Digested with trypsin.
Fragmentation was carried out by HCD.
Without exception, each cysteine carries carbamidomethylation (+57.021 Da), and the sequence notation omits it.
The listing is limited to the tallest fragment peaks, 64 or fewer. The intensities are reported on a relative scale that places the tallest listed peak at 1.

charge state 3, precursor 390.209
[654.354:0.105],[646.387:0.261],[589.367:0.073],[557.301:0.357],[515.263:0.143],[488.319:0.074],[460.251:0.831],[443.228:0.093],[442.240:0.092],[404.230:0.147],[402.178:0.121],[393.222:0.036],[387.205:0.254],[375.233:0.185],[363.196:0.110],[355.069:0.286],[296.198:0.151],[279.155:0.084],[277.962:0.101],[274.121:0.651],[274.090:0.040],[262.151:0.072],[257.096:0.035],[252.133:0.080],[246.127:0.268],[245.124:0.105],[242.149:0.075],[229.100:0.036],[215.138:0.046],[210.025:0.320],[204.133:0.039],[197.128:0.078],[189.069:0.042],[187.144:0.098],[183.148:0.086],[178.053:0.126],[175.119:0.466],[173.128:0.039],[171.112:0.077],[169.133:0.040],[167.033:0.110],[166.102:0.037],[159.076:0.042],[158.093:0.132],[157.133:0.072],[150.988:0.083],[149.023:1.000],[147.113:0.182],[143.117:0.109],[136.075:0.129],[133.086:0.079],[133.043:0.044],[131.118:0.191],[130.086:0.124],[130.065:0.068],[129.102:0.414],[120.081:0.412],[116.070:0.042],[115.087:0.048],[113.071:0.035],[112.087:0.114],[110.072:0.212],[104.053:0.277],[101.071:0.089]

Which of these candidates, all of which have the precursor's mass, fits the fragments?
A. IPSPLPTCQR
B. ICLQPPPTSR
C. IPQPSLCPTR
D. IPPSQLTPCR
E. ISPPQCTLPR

B

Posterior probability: 0.99
Ions assigned: 101.071 immonium Q | 112.087 immonium R-NH3 | 133.043 immonium C(cam) | 158.093 y1-NH3 | 175.119 y1 | 245.124 y2-NH3 | 246.127 a2 | 262.151 y2 | 274.121 b2 | 279.155 y5++ | 363.196 y3 | 387.205 b3 | 402.178 internal CLQ | 442.240 y4-H2O | 443.228 y4-NH3 | 460.251 y4 | 515.263 b4 | 557.301 y5 | 654.354 y6